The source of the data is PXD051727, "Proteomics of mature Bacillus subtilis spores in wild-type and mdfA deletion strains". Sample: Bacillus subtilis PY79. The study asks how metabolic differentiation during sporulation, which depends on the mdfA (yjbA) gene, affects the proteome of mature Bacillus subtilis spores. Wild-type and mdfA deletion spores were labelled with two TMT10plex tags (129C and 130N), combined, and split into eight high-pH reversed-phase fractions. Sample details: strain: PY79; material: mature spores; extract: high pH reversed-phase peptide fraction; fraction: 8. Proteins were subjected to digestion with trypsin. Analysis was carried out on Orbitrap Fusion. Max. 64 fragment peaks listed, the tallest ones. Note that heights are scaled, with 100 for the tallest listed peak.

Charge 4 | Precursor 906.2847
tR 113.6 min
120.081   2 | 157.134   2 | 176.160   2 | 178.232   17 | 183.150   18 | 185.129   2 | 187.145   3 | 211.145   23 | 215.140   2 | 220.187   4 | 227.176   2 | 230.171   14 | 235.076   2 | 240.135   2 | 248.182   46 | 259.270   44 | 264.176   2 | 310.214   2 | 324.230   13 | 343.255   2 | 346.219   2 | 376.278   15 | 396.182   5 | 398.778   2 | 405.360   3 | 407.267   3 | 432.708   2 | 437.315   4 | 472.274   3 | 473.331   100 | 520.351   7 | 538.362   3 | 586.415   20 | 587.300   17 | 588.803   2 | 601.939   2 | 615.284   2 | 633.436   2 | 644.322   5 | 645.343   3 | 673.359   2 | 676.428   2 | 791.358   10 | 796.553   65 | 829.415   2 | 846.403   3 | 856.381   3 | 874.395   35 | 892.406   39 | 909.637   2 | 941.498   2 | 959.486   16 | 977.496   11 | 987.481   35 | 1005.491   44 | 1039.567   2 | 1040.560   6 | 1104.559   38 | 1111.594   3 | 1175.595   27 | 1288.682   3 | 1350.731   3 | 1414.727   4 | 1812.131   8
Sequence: (tmt)-QNNGM(ox)TIVAIGSIPLILTLGNSM(ox)LIPILPK(tmt) (60%) / none of these (40%)
Precursor neutral mass: 3621.110 Da
Peak labels:
- y2, 473.331
- y5, 796.553
- b7-NH3, 987.481
- b6-NH3, 874.395
- y3, 586.415
- y1, 376.278
- intact tag, 230.171
- internal IPL, 324.230
- b12-NH3, 1414.727
- internal IPLI, 437.315
- b2, 472.274
- internal PLILT, 538.362
- y6, 909.637
- y5²⁺, 398.778